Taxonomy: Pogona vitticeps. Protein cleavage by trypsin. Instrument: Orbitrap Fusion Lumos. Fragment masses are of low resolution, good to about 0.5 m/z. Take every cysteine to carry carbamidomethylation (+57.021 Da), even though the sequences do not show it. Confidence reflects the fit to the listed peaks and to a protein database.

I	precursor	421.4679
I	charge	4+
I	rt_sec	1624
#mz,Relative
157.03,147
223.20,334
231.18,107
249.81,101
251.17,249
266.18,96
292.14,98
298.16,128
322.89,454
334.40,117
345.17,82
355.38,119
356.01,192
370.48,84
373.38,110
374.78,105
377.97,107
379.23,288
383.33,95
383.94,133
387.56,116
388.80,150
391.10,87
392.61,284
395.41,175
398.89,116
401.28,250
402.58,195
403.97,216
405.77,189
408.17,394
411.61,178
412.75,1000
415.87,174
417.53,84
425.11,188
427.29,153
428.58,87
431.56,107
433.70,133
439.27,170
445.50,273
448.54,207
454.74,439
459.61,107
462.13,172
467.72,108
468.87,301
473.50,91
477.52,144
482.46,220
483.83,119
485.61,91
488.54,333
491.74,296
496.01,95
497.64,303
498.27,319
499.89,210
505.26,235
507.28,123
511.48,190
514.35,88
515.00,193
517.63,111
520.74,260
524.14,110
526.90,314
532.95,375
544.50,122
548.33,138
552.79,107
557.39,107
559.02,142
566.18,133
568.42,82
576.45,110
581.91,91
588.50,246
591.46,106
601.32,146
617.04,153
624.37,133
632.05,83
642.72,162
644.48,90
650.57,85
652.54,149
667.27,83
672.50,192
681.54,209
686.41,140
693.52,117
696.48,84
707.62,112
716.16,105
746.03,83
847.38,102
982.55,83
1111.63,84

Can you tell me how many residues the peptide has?
The peptide is 14 residues long.

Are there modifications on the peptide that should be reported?
None to report.

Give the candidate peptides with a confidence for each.
HIKHKYEKPAEESS (confidence 99%)

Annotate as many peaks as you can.
322.89 = b5 2+; 454.74 = b11 3+; 532.95 = b8 2+; 223.20 = a2; 526.90 = b13 3+; 497.64 = b12 3+; 468.87 = b7 2+; 379.23 = b3; 251.17 = b2; 681.54 = b11 2+; 617.04 = b10 2+; 644.48 = b5; 746.03 = b12 2+

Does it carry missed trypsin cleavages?
2, namely after K3 and K5.

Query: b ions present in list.
b2, b3, b5, b7, b8, b10, b11, b12 and b13.

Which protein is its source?
Complex III subunit 9 (UQCR10, A0A6J0UBC0), residues 54 to 67.

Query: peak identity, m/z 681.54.
The signal at m/z 681.54 corresponds to b11 2+, namely the first 11 residues (HIKHKYEKPAE), charge 2+.